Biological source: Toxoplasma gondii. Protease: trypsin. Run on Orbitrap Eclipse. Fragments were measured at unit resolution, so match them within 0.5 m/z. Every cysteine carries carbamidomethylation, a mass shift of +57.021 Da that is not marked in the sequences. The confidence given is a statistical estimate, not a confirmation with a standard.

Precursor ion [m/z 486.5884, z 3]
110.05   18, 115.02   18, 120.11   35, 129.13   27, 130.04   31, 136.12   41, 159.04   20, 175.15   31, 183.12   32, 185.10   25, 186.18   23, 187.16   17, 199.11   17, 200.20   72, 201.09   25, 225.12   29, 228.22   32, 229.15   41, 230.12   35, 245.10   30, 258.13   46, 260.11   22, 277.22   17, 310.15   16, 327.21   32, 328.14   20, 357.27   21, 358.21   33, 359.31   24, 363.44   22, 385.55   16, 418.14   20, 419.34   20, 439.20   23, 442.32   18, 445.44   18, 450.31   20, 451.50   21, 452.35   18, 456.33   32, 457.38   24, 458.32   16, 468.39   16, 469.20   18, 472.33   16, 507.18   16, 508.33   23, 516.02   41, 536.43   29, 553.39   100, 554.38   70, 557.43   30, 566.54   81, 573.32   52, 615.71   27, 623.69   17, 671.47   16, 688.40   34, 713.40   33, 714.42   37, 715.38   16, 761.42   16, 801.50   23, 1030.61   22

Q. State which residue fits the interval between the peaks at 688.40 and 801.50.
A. With a residue mass of 113.08, leucine or isoleucine (L/I) matches the gap of 113.10.

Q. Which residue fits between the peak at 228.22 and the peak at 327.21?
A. The gap is 98.99, which matches valine (V), residue mass 99.07.

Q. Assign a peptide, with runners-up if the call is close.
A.
  NLVTGATIDHNFR 99%

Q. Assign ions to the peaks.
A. 110.05 [imm. H], 120.11 [imm. F], 175.15 [y1], 200.20 [a2], 228.22 [b2], 327.21 [b3], 516.02 [y9(2+)], 566.54 [y10(2+)], 573.32 [y4], 615.71 [y11(2+)], 688.40 [y5], 801.50 [y6], 1030.61 [y9]

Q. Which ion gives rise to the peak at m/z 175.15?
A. At m/z 175.15: y1, corresponding to the last residue (R), charge 1+.

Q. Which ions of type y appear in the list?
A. y1, y4, y5, y6, y9, y10 and y11.

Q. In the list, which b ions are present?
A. b2 and b3.

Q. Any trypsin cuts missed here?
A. Zero missed sites.